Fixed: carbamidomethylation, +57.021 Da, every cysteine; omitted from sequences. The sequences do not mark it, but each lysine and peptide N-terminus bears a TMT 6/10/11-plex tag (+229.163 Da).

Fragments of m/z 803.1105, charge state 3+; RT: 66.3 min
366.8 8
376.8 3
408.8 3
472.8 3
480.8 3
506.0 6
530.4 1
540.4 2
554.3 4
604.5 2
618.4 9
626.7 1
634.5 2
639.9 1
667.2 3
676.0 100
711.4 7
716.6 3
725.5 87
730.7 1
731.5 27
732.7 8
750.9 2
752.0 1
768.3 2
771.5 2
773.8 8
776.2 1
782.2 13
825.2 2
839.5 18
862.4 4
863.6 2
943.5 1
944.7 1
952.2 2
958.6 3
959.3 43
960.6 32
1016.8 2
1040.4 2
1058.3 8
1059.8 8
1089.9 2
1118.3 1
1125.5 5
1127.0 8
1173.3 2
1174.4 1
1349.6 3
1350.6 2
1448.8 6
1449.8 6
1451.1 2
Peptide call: VKEQYQDVPMPEEK
Certainty: high, 99%
Runners-up: none close
Modifications: only the fixed ones
Chemical formula: C99[13C]12H178N21[15N]3O32S
Calculated monoisotopic mass: 2406.3073 Da
Precursor error: +1.0 ppm
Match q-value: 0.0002
Source protein: Plakophilin-2 (PKP2, Q99959)
Position in protein: 655-668
Protein's organism: Homo sapiens
Observed mass: 2406.310 Da
Stretches of unproven order: V1-D7, E12-K14
Fragment annotation:
634.5	y3
731.5	y4
773.8	b9^2+
839.5	b10^2+
862.4	y5
959.3	y6
1058.3	y7
1349.6	b7
1350.6	b7 M+1
1448.8	b8
1449.8	b8 M+1

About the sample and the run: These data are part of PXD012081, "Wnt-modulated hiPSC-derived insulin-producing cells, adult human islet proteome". The sample derives from Homo sapiens. The sample: run type: fraction series; material: hiPSC-derived pancreatic endocrine cells and adult pancreatic islets (mixed in TMT pool); extract: basic pH reversed-phase peptide fraction. Enzyme: trypsin. Fragmentation was carried out by CID, with Orbitrap Fusion as the instrument. Fragments were measured at unit resolution, so match them within 0.5 m/z.